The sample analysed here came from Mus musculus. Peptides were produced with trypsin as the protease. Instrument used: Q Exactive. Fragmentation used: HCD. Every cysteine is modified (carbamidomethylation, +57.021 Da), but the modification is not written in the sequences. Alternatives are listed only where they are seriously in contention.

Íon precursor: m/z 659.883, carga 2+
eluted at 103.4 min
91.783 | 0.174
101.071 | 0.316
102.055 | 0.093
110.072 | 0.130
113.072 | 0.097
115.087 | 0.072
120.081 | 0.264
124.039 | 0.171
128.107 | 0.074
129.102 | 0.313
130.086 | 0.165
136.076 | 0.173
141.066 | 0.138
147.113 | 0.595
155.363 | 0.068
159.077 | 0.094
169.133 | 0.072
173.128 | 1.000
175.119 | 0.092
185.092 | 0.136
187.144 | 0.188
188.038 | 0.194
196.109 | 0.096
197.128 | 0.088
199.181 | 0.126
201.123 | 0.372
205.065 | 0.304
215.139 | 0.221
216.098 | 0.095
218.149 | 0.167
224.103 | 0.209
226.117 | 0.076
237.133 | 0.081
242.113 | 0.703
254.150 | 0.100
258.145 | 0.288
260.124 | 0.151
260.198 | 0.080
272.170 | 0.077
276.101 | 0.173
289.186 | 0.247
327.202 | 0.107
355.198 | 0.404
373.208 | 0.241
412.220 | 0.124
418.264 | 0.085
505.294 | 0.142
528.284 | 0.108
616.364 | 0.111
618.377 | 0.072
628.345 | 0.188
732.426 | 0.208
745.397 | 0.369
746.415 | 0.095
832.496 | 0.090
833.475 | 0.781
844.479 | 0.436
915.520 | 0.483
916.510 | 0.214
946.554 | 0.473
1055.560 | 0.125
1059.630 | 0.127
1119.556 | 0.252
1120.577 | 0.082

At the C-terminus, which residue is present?
K, lysine.

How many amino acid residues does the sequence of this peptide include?
13 residues long.

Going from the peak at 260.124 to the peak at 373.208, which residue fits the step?
The match is leucine or isoleucine (L/I): gap 113.084, residue mass 113.084.

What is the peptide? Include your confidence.
- GTTLITNLSSALK (0.99)

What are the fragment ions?
129.102 y1-H2O, 130.086 y1-NH3, 141.066 b2-H2O, 147.113 y1, 159.077 b2, 242.113 b3-H2O, 260.124 b3, 260.198 y2, 355.198 b4-H2O, 373.208 b4, 418.264 y4, 505.294 y5, 618.377 y6, 732.426 y7, 833.475 y8, 946.554 y9, 1059.630 y10
Further peaks fit a co-eluting peptide: SLGM[Oxidation]AVEDLVAAK/2 at m/z 660.35, with 201.123 b2, 218.149 y2, 258.145 b3, 289.186 y3, 616.364 y6, 844.479 y8, 915.520 y9